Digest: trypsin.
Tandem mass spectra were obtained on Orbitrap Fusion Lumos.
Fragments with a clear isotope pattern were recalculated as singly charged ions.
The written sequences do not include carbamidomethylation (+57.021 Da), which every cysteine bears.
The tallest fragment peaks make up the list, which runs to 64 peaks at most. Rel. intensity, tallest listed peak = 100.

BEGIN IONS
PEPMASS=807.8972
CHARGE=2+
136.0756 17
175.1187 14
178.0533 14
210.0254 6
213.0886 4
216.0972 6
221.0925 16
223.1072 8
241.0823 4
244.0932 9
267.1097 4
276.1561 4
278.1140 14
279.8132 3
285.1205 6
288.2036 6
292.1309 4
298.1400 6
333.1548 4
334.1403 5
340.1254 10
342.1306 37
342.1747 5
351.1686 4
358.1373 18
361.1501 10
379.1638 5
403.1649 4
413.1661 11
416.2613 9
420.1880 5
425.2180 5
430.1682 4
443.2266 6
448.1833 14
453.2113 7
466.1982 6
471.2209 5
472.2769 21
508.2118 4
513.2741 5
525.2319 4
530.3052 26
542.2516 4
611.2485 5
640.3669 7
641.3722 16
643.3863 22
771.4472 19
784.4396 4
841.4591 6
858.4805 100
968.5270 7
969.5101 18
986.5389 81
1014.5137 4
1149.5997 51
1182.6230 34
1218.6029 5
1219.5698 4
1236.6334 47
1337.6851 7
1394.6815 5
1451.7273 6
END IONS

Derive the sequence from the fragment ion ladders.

Precursor m/z 807.8972 at 2+ works out to 1613.780 Da neutral mass.

y series | from C-terminus | start H2O + H+ (19.018):
y1 175.1187: +156.1009 = R
y2 288.2036: +113.0849 = L/I
y3 416.2613: +128.0577 = Q
y4 530.3052: +114.0439 = N
y5 643.3863: +113.0811 = L/I
y6 771.4472: +128.0609 = Q
y7 858.4805: +87.0333 = S
y8 986.5389: +128.0584 = Q
y9 1149.5997: +163.0608 = Y
y10 1236.6334: +87.0337 = S
y11 1337.6851: +101.0517 = T
y ion 1451.7273: +114.0422 = perhaps N, or G + G
What is left from the last y ion to MH+: 163.06 = Y

From a start of one proton (1.007), the b ions read from the N-terminal end:
b2 221.0925: +220.0852 = a gap that fits G + Y (order open)
b3 278.1140: +57.0215 = G
b4 379.1638: +101.0498 = T
b5 466.1982: +87.0344 = S

The complement of y 1451.7273 lies 57.03 from b 221.0925: G

It matches YGGTSYQSQINQIR, which is 1613.780 Da by calculation. Note that the steps do not separate L from I.

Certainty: confident
Matched peaks: 136.0756 is imm(Y); 175.1187 is y1; 216.0972 is int. QS; 221.0925 is b2; 278.1140 is b3; 288.2036 is y2; 292.1309 is int. YQ; 351.1686 is a4; 361.1501 is b4-H2O; 379.1638 is b4; 416.2613 is y3; 443.2266 is int. SQIN; 448.1833 is b5-H2O; 466.1982 is b5; 513.2741 is y4-NH3; 530.3052 is y4; 611.2485 is b6-H2O; 643.3863 is y5; 771.4472 is y6; 841.4591 is y7-NH3; 858.4805 is y7; 968.5270 is y8-H2O; 969.5101 is y8-NH3; 986.5389 is y8; 1149.5997 is y9; 1236.6334 is y10; 1337.6851 is y11; 1451.7273 is y13